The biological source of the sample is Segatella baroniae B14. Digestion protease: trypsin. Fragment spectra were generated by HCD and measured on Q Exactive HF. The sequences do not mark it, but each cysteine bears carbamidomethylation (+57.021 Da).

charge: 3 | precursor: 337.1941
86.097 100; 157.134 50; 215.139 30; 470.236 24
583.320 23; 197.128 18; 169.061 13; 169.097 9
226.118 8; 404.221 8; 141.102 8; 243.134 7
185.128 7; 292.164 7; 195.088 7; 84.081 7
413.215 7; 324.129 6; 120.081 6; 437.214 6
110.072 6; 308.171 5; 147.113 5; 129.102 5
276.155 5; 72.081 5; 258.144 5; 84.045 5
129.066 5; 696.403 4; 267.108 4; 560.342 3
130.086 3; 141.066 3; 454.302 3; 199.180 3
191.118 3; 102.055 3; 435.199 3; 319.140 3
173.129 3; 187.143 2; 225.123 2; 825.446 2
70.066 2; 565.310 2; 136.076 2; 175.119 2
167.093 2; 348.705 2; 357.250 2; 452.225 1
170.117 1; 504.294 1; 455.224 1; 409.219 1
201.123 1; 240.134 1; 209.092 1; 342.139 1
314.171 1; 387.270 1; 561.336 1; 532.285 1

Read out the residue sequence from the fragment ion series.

The precursor is at m/z 337.1941, its charge is 3+, and its neutral mass is 1008.560 Da.

y series, C-terminal residue first, counted from water plus a proton (19.018):
y1 147.113: +128.095 = K
y2 276.155: +129.042 = E
y3 413.215: +137.060 = H
y4 470.236: +57.021 = G
y5 583.320: +113.084 = L/I
y6 696.403: +113.083 = L/I
y7 825.446: +129.043 = E
The last y ion falls 184.12 short of MH+, which corresponds to possibly A + L/I

b series, N-terminal end first, starting from the mass of a proton (1.007):
b2 185.128: +184.121 = possibly A + L/I
b3 314.171: +129.043 = E

That gives <gap 184.121>ELLGHEK; these steps do not settle the rest. L is written for L/I.

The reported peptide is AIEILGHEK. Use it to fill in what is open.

- AI: calculated 184.121, observed 184.121
The whole peptide comes to 1008.560 Da, against 1008.560 measured.

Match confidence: 99%
Ions assigned: E-H2O immonium at 84.045; K-NH3 immonium at 84.081; L/I immonium at 86.097; E immonium at 102.055; H immonium at 110.072; y1-H2O at 129.102; y1-NH3 at 130.086; y1 at 147.113; a2 at 157.134; internal GH-CO at 167.093; b2 at 185.128; internal GH at 195.088; internal IE-CO at 215.139; internal IE-H2O at 225.123; internal IE at 243.134; y2-H2O at 258.144; internal HE at 267.108; y2 at 276.155; y5^2 at 292.164; internal LGH at 308.171; b3 at 314.171; internal GHE at 324.129; y6^2 at 348.705; y7-H2O^2 at 404.221; y3 at 413.215; internal LGHE at 437.214; y4-H2O at 452.225; y4 at 470.236; y5-H2O at 565.310; y5 at 583.320; y6 at 696.403; y7 at 825.446